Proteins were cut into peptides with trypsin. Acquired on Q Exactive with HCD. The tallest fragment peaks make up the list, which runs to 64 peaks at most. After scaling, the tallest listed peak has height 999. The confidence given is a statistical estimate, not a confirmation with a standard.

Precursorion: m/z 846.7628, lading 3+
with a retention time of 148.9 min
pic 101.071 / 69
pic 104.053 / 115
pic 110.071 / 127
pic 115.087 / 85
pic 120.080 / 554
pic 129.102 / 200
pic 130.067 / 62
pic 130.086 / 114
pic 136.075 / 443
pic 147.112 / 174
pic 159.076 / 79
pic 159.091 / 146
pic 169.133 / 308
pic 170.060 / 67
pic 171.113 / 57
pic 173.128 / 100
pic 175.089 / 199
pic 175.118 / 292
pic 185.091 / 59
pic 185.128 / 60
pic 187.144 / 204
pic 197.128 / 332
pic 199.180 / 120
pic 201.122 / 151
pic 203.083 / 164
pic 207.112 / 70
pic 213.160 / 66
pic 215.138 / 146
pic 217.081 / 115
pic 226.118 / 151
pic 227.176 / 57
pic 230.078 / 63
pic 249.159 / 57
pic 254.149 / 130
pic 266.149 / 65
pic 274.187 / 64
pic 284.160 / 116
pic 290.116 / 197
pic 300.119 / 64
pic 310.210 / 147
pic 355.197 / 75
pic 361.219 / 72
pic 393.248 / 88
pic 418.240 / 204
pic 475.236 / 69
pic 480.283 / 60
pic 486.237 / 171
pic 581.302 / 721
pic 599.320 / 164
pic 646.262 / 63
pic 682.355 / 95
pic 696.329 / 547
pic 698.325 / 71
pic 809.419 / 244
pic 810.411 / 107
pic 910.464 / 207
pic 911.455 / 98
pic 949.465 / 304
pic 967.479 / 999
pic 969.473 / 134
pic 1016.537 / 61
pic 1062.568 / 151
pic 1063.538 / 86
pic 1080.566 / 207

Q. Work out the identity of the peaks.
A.
  175.12 y(1) +R
  274.19 y(2) +V
  361.22 y(3) +S
  418.24 y(4) +G
  581.30 y(5) +Y
  696.33 y(6) +D
  809.42 y(7) +L
  910.46 y(8) +T
  967.48 y(9) +G
  1080.57 y(10) +L
  203.08 b(2) +MA
  290.12 b(3) +S
  486.24 b(5) +PV
  599.32 b(6) +L
  949.47 y(9)-H2O
  475.24 y(9)-H2O^2
  1063.54 y(10)-NH3
  682.36 b(7)-H2O
  175.09 a(2)
  159.08 internal AS
  169.13 internal PV-CO
  171.11 internal LG
  173.13 internal TV-CO
  185.09 internal SP
  187.14 internal LT-CO
  197.13 internal PV
  199.18 internal LL-CO
  201.12 internal TV
  213.16 internal VL
  215.14 internal LT
  217.08 internal TD
  227.18 internal LL
  230.08 internal DN
  266.15 internal SPV-H2O
  284.16 internal SPV
  310.21 internal PVL
  355.20 internal ASPV
  104.05 imm M
  136.08 imm Y

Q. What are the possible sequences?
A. MASPVLTVDNTDTLLGTLDYGSVR, high, 99%

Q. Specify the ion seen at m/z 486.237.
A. m/z: 486.237 | Ion: b(5) | Description: the first 5 residues (MASPV), charge 1+

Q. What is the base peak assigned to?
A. That's y(9) at m/z 967.479, in other words the last 9 residues (GTLDYGSVR), charge 1+.